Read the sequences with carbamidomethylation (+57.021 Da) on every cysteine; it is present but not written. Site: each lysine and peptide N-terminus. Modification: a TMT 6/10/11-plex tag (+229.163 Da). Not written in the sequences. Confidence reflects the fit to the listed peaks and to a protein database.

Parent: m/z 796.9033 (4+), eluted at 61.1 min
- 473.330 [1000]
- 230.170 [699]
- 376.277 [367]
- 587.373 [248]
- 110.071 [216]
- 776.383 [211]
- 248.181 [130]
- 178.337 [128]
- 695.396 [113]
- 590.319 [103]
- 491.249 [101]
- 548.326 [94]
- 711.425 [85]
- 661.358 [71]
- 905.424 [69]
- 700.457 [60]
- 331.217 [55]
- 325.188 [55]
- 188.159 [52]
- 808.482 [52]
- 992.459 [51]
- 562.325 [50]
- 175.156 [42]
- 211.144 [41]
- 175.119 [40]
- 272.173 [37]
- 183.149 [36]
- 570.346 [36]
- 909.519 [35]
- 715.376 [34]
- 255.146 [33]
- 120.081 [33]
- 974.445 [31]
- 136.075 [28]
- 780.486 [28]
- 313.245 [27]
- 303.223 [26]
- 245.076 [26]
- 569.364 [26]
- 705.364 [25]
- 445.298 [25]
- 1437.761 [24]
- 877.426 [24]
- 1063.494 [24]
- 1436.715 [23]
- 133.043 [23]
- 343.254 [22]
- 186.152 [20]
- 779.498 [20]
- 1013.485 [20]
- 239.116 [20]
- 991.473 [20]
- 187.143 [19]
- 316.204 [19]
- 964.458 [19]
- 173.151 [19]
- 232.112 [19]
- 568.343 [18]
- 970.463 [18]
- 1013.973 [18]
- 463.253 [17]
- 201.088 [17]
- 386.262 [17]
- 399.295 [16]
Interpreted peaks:
m/z 376.277: y(1) +K
m/z 548.326: y(3) +GD
m/z 695.396: y(4) +F
m/z 808.482: y(5) +L
m/z 909.519: y(6) +T
m/z 331.217: b(1) +T
m/z 491.249: b(2) +C
m/z 590.319: b(3) +V
m/z 661.358: b(4) +A
m/z 776.383: b(5) +D
m/z 905.424: b(6) +E
m/z 992.459: b(7) +S
m/z 1063.494: b(8) +A
m/z 974.445: b(7)-H2O
m/z 303.223: a(1)
m/z 463.253: a(2)
m/z 562.325: a(3)
m/z 877.426: a(6)
m/z 964.458: a(7)
m/z 110.071: immonium H
m/z 120.081: immonium F
m/z 133.043: immonium C(cam)
m/z 230.170: tag ion
Proposed peptide: TCVADESAENCDKSLHTLFGDK, probability 0.99
PTMs: only the fixed ones; Cleavages seen: 13 of 21; Source protein: Albumin (ALB, P02768); Species: Homo sapiens; Measured neutral mass: 3183.584 Da; Residues whose order the peaks leave open: E9-H16, G20-D21

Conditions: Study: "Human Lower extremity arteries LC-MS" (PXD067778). Source species: Homo sapiens. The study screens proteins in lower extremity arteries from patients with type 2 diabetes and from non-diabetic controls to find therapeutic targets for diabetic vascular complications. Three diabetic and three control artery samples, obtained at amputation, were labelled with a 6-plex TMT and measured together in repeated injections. Experimental condition: material: lower extremity artery. The proteins underwent trypsin digestion. For these measurements the instrument was TripleTOF 5600 and fragmentation was done by HCD.